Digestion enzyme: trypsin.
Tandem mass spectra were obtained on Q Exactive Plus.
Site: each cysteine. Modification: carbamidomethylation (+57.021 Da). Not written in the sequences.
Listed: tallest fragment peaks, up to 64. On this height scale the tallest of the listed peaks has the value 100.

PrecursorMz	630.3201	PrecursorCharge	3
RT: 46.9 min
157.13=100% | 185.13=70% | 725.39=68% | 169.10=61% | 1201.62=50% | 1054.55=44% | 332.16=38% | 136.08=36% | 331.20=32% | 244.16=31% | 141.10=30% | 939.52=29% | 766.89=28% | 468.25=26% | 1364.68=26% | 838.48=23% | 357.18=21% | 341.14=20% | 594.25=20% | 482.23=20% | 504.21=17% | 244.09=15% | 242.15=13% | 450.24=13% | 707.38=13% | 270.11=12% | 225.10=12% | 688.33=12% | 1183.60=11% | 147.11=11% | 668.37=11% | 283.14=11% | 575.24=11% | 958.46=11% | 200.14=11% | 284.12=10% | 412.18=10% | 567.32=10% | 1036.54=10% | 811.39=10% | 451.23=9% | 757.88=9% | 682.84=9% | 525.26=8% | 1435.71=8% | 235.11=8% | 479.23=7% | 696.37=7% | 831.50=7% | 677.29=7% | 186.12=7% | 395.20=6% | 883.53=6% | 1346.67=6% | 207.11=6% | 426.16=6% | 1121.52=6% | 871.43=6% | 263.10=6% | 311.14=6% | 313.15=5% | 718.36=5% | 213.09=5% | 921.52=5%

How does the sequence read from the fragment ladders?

Taking the precursor at m/z 630.3201 with its charge of 3+, we get a neutral mass of 1887.938 Da.

With water plus a proton (19.018) as the starting point, the y ladder from the C-terminus reads:
y1 147.11: +128.09 = K
y2 244.16: +97.05 = P
y3 331.20: +87.04 = S
y4 468.25: +137.05 = H
y5 567.32: +99.07 = V
y6 668.37: +101.05 = T
y7 725.39: +57.02 = G
y8 838.48: +113.09 = L/I
y9 939.52: +101.04 = T
y10 1054.55: +115.03 = D
y11 1201.62: +147.07 = F
y12 1364.68: +163.06 = Y
y13 1435.71: +71.03 = A
What is left from the last y ion to MH+: 453.24 = a gap (residues unknown)

b series read N-terminus first; origin at a proton (1.007):
b2 185.13: +184.12 = a gap (could be A + L/I, in either order)
b3 242.15: +57.02 = G
b4 357.18: +115.03 = D
b6 525.26: +168.08 = a gap (could be A + P, in either order)
b7 688.33: +163.07 = Y

From b 357.18, y 1435.71 and the neutral mass: 97.06 = P

Reading, N- to C-terminus: <184.12>GDPAYFDTLGTVHSPK (unresolved stretches are given as masses). L is written for L/I.

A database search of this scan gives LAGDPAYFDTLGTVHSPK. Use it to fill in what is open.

Gap 184.12 -> LA (184.121)
The whole peptide comes to 1887.937 Da, against 1887.938 measured.

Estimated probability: 0.99
Peak assignments:
136.08  Y immonium
141.10  int PA-CO
147.11  y1
157.13  a2
169.10  int PA
185.13  b2
207.11  int AY-CO
213.09  int DP
225.10  int HS
235.11  int AY
242.15  b3
244.09  int AGD
244.16  y2
263.10  int FD
270.11  int GDP
283.14  int YF-CO
284.12  int DPA
311.14  int YF
331.20  y3
332.16  int PAY
341.14  int AGDP
357.18  b4
395.20  int GTVH
426.16  int YFD
450.24  y4-H2O
468.25  y4
479.23  int PAYF
525.26  b6
567.32  y5
594.25  int PAYFD
668.37  y6
682.84  y12++
688.33  b7
707.38  y7-H2O
718.36  y13++
725.39  y7
757.88  y14-H2O++
766.89  y14++
838.48  y8
921.52  y9-H2O
939.52  y9
1036.54  y10-H2O
1054.55  y10
1183.60  y11-H2O
1201.62  y11
1346.67  y12-H2O
1364.68  y12
1435.71  y13